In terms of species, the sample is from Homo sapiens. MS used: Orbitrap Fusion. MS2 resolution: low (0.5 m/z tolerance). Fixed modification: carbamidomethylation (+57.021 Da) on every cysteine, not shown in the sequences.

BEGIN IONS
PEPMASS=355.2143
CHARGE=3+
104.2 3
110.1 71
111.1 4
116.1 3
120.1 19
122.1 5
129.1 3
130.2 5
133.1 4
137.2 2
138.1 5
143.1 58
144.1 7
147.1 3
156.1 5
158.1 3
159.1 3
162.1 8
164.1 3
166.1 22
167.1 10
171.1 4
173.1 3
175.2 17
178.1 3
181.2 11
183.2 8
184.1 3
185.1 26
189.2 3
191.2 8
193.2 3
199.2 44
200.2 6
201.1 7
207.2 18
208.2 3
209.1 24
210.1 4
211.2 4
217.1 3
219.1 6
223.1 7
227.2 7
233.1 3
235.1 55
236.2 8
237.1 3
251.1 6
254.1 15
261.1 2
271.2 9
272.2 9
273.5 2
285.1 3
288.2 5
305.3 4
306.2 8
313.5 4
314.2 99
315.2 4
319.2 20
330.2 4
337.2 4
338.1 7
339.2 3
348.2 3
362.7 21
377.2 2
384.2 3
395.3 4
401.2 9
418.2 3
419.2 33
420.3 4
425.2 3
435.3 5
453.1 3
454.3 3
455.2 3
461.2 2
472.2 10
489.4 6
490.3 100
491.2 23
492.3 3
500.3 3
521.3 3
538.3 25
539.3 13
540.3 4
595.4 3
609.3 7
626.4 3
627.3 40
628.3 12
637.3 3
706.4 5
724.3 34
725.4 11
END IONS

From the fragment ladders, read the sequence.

Converting the precursor at m/z 355.2143 (3+) to neutral mass gives 1062.621 Da.

In the y series, reading runs from the C-terminus and begins at water plus a proton (19.018):
y? 185.1: +166.1 = an open gap
y? 272.2: +87.1 = S
y? 419.2: +147.0 = F
y? 490.3: +71.1 = A
y? 627.3: +137.0 = H
y? 724.3: +97.0 = P
End of the y ladder to MH+: 339.3 = an open gap

Sequence with mass gaps: <gap 339.3>PHAFS<gap 166.1>.

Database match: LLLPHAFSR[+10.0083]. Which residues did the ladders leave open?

Gap 339.3 -> LLL (339.252)
Gap 166.1 -> R[+10.0083] (166.109)
Total: 1062.621 Da calculated, 1062.621 Da from the precursor.

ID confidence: near certain, 99%
Ions assigned:
110.1  Imm-H
120.1  Imm-F
185.1  y1
199.2  a2
209.1  b2-H2O
227.2  b2
254.1  y2-H2O
272.2  y2
314.2  y5++
362.7  y6++
401.2  y3-H2O
419.2  y3
420.3  y3 M+1
472.2  y4-H2O
490.3  y4
491.2  y4 M+1
627.3  y5
628.3  y5 M+1
724.3  y6
725.4  y6 M+1